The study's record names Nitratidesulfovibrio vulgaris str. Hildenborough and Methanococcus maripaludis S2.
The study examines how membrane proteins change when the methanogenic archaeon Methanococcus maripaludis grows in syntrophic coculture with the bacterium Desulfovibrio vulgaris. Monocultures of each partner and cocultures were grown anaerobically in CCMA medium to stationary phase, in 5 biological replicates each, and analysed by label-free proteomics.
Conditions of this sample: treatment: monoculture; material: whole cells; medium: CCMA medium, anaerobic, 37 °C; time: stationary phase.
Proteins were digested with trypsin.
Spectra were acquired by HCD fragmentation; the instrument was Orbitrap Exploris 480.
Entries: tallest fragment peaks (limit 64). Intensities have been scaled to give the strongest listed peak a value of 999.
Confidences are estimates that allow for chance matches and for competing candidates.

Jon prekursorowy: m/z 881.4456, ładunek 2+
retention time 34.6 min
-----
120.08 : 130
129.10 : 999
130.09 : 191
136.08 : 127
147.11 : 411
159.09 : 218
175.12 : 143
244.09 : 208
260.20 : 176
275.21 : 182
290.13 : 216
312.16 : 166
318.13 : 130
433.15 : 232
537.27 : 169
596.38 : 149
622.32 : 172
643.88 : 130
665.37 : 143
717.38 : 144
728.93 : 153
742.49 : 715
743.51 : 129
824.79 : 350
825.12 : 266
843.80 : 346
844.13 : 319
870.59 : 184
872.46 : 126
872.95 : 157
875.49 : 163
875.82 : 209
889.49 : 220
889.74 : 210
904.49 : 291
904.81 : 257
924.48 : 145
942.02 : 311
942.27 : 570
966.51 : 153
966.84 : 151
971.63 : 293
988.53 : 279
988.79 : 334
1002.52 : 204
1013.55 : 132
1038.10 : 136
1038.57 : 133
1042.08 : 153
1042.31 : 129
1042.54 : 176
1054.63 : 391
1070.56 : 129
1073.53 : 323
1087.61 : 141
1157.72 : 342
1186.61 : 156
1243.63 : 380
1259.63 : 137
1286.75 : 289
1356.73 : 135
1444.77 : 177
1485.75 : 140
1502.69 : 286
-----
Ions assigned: 147.11 -> y1; 260.20 -> y2; 1087.61 -> y9; 665.37 -> y11(2+); 1444.77 -> y12; 318.13 -> b2; 433.15 -> b3; 1502.69 -> b12; 129.10 -> y1-H2O; 130.09 -> y1-NH3; 290.13 -> a2; 159.09 -> immonium W
Candidates, best first: {"MWDLETDRVLNEIK": "90%"}
Modifications: none
Intensity explained: 22%
Bonds covered: 5 of 13
Protein: 2-(3-amino-3-carboxypropyl)histidine synthase (MMP0188, Q6M0T1)
Precursor neutral mass: 1760.877 Da